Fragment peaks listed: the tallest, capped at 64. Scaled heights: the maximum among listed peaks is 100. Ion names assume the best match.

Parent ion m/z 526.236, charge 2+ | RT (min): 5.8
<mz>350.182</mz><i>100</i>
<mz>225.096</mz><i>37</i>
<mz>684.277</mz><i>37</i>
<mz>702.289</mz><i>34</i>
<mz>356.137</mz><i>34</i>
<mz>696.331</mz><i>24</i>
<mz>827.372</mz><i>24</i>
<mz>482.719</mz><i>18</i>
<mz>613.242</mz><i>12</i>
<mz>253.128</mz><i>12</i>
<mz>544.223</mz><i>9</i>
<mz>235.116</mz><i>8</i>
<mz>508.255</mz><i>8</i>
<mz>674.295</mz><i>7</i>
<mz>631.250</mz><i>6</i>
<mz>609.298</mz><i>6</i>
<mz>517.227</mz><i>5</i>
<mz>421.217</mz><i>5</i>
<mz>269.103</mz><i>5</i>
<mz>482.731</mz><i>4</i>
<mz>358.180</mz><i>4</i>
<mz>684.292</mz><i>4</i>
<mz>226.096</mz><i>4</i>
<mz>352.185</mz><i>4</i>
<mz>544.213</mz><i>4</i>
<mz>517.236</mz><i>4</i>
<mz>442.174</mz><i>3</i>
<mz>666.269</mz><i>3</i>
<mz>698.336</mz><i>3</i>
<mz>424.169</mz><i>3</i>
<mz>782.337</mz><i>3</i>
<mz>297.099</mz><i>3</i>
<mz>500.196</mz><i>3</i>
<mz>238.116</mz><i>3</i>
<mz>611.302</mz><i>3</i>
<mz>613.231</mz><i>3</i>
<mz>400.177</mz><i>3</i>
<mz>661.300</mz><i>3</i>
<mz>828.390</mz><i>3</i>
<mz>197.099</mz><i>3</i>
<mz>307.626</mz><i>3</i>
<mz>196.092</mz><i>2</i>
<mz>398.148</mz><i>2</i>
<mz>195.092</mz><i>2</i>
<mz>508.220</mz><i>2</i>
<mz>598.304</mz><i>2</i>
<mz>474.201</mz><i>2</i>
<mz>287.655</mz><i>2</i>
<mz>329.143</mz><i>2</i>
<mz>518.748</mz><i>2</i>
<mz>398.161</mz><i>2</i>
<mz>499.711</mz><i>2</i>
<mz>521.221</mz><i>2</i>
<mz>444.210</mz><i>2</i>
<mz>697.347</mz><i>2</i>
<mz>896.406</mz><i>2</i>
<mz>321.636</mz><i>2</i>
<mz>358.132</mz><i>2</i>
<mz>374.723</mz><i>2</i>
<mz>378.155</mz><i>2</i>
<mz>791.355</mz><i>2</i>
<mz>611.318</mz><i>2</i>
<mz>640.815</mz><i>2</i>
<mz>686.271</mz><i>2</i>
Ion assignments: y2 at 253.128, y3 at 350.182, y4 at 421.217, y5 at 508.255, y6 at 609.298, y7 at 696.331, y8 at 827.372, y9++ at 482.719, b2 at 225.096, b3 at 356.137, b5 at 544.223, b6 at 631.250, b7 at 702.289, b8++ at 400.177, b9 at 896.406, b6-H2O at 613.242, b7-H2O at 684.277, a7 at 674.295, precursor-H2O++ at 517.227
Ranked matches: {"SHMSTSAPPH": "99%"}
Modified residues: none | Molecular formula: C43H66N14O15S | Calculated monoisotopic mass: 1050.4553 Da | Explained intensity: 75% | Backbone bonds with an ion: 9 of 9 | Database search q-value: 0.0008 | From protein: Cholecystokinin receptor type A (Cckar, O08786) | Organism: Mus musculus

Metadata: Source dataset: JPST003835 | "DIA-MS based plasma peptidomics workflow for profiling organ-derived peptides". Taxonomy: Mus musculus. Sample conditions: material: pancreas; extract: endogenous peptide extract. Keep in mind that nobody digested this sample with a protease before measuring it. The data come from timsTOF HT.